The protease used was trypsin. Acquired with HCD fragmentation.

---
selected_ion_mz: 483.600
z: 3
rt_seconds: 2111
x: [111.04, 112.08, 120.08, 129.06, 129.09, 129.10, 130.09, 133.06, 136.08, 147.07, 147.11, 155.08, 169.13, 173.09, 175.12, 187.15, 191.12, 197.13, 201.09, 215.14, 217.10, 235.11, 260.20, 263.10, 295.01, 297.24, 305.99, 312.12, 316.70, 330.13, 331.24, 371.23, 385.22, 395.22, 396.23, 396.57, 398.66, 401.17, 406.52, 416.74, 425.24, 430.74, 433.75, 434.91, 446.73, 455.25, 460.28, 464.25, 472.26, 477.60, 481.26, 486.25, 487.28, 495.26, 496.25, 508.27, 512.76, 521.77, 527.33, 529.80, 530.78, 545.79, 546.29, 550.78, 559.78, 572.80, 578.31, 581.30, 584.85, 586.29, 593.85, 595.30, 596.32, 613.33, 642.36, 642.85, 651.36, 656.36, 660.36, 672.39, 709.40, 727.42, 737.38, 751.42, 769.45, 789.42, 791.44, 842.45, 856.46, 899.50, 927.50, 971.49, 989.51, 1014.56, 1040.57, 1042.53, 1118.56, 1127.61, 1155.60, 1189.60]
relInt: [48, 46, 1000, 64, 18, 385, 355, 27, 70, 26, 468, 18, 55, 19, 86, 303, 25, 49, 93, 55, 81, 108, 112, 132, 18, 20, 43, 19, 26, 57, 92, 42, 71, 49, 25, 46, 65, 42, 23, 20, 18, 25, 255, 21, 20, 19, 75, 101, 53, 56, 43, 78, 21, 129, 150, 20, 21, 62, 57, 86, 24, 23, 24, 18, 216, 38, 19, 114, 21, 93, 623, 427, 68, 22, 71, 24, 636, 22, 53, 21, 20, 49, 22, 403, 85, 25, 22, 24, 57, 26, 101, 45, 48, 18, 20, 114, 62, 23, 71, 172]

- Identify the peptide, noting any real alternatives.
  FDKRIEAEEAIK
Assignment confidence: very strong

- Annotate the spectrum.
  147.11  y1
260.20  y2
331.24  y3
460.28  y4
660.36  y6
529.80  y9++
593.85  y10++
396.23  y10+++
651.36  y11++
263.10  b2
395.22  b6++
430.74  b7++
989.51  b8
495.26  b8++
1118.56  b9
559.78  b9++
1189.60  b10
595.30  b10++
129.10  y1-H2O
130.09  y1-NH3
642.36  y6-H2O
1040.57  y9-H2O
584.85  y10-H2O++
642.85  y11-NH3++
842.45  b7-H2O
486.25  b8-H2O++
550.78  b9-H2O++
586.29  b10-H2O++
235.11  a2
477.60  precursor-H2O+++
173.09  internal EA-CO
201.09  internal EA
312.12  internal EAE-H2O
330.13  internal EAE
401.17  internal AEEA
527.33  internal KRIE
120.08  imm F